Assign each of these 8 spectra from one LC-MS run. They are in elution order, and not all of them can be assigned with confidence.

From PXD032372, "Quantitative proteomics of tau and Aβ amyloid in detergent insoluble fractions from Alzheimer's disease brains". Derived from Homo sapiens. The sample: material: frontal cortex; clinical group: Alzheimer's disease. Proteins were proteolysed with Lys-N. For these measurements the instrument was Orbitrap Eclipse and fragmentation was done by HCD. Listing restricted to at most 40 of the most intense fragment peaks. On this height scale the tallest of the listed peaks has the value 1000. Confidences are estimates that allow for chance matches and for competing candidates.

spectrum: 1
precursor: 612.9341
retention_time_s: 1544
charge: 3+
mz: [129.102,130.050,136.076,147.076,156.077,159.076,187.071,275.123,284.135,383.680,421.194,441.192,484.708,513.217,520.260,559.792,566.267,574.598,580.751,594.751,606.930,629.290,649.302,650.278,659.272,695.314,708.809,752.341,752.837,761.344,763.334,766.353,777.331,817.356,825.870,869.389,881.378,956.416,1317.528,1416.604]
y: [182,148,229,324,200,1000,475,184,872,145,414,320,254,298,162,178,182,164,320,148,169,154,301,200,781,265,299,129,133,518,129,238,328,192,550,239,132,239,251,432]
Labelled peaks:
520.260 → y5
594.751 → b10++
606.930 → p-H2O+++
649.302 → y6
659.272 → b11++
1317.528 → b11
Peptide candidates:
1. KSWEDNQQGDEALDTT [low, 60%]
2. something unlisted [low, 40%]

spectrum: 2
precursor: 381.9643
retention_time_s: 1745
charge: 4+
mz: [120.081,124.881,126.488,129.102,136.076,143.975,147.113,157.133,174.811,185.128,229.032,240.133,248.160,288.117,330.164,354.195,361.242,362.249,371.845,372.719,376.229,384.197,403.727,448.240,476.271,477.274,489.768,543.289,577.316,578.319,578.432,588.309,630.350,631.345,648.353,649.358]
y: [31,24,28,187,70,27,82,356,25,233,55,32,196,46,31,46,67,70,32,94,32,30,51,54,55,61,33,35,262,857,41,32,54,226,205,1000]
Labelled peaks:
240.133 → b2-H2O
248.160 → y2
354.195 → b7++
403.727 → b8++
448.240 → y4
489.768 → b10++
630.350 → y6-H2O
648.353 → y6
Peptide candidates:
1. KEGVVHGVATVAEKT [fairly high, 90%]
Explained intensity: 14%

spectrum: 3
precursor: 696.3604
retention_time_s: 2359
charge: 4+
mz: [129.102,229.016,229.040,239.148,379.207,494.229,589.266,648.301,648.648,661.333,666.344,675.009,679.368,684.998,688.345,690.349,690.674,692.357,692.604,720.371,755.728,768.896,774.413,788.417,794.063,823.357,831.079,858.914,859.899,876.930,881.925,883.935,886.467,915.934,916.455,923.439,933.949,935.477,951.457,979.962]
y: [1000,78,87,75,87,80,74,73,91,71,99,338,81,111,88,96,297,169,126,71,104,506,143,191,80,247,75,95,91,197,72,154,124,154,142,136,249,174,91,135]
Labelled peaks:
720.371 → y13++
768.896 → y14++
774.413 → y7
788.417 → b7
876.930 → y16++
933.949 → y17++
Peptide candidates:
1. KFQDLGVKNSEPSARHVDSLSQRSP [fairly high, 90%]
Explained intensity: 21%

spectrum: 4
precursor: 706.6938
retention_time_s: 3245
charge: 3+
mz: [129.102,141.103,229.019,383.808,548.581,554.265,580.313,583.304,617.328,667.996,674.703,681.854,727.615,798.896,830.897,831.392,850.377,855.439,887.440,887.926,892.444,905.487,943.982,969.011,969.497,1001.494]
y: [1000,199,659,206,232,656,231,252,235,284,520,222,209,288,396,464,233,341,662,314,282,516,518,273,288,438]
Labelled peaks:
830.897 → b13++
831.392 → b13++ 13C
887.440 → b14++
943.982 → b15++
969.497 → b8
Peptide candidates:
1. KSEM[+15.9949]ARHLREYQDLLNV [fairly high, 90%]
Explained intensity: 23%

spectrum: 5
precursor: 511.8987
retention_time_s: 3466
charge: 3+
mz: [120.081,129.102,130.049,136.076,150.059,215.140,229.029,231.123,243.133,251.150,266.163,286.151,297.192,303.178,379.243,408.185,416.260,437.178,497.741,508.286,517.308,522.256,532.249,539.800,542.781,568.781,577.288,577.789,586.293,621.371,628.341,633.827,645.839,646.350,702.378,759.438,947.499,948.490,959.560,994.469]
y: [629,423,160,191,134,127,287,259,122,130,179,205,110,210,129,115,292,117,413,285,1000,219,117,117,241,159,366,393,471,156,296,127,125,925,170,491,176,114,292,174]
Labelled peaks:
120.081 → Imm-F
150.059 → y1
243.133 → b4-H2O++
497.741 → b9++
994.469 → b9
Peptide candidates:
1. KRM[+15.9949]AGTAFDFENM [low, 60%]
2. something unlisted [low, 40%]
Likely also present: KHLEINPDHSIIETLRQ, 4+, precursor 511.53. Ions: b2 266.163, y2 303.178, b3 379.243, y3 416.260, b4 508.286, y4 517.308, b5 621.371, y5 646.350, y6 759.438, b8 947.499

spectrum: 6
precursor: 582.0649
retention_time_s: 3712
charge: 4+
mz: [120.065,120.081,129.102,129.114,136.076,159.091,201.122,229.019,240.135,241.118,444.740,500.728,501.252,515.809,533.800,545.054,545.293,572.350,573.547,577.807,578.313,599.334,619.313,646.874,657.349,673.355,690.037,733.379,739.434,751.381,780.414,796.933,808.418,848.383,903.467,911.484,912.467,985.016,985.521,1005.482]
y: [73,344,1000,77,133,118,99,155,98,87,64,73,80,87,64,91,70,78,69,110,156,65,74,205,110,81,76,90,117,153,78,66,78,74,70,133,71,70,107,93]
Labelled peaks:
120.081 → Imm-F
129.114 → Imm-R
240.135 → b2-H2O
241.118 → b2-NH3
577.807 → p-NH3++++
599.334 → y5
619.313 → b5
646.874 → y11++
690.037 → y18+++
739.434 → y13++
848.383 → b7
911.484 → y16++
985.016 → y17++
985.521 → y17++ 13C
Peptide candidates:
1. KEVFDNDGKPRVDILKAHLM [fairly high, 90%]
Explained intensity: 33%

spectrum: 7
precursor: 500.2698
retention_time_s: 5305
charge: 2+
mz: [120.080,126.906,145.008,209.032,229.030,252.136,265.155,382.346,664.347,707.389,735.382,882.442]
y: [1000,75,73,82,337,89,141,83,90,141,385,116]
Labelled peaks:
120.080 → Imm-F
265.155 → y2
664.347 → b5
707.389 → a6
735.382 → b6
882.442 → b7
Peptide candidates:
1. KYQMLAFV [low, 45%]
2. KLGFMSAFV [very low, 25%]
3. something unlisted [very low, 30%]

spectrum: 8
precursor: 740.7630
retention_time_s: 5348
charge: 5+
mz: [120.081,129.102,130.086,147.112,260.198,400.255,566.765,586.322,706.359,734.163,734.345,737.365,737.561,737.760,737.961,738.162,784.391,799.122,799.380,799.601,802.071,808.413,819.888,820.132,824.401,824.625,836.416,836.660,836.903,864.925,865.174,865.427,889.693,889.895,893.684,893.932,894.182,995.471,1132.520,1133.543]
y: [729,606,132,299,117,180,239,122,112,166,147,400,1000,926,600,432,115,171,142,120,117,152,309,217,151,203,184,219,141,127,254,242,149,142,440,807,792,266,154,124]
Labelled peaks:
120.081 → Imm-F
129.102 → y1-H2O
130.086 → y1-NH3
147.112 → y1
260.198 → y2
566.765 → y9++
737.365 → p-NH3^5
737.561 → p-NH3^5 13C
737.760 → p-NH3^5 13C2
737.961 → p-NH3^5 13C3
995.471 → y8
1132.520 → y9
Peptide candidates:
1. KDDNPNLPRLVRPEVDVMC[+57.0215]TAFHDNEETFLK [low, 60%]
2. something unlisted [low, 40%]